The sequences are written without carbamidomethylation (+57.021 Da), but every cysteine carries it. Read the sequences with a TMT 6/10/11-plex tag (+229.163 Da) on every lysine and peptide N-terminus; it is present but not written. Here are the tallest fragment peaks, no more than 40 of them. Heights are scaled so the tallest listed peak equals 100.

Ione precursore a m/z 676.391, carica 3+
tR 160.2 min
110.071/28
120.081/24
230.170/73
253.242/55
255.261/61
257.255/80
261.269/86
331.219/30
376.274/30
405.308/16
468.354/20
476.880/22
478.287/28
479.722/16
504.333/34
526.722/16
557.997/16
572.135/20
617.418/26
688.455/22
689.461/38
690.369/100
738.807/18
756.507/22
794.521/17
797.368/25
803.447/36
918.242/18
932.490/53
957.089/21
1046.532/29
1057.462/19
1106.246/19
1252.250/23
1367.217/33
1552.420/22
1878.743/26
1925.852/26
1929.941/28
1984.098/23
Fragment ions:
376.274	y1
504.333	y2
617.418	y3
688.455	y4
331.219	b1
478.287	b2
690.369	b4
803.447	b5
932.490	b6
1046.532	b7
120.081	imm(F)
230.170	tag ion
Hits:
  TFPDLENPPVAIQK [0.99]
Modifications: only the fixed ones; Monoisotopic mass: 2026.1505 Da; Matched intensity: 37%; Bonds covered: 10 of 13; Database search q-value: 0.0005; From protein: arginine--tRNA ligase (MGAL_10B089618, A0A8B6FFP7); Location: 94-107; Protein's organism: Mytilus galloprovincialis; Neutral mass: 2026.151 Da

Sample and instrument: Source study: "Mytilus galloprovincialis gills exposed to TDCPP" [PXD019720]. The sample under study is from Mytilus galloprovincialis. Experimental condition: run type: fraction series; material: gills; mixed conditions: control, solvent control (acetone) and TDCPP 10 µg/L at 7 and 28 days; extract: high pH reversed-phase peptide fraction; fraction: fraction 5. For digestion, trypsin was used. MS instrument: LTQ Orbitrap Elite.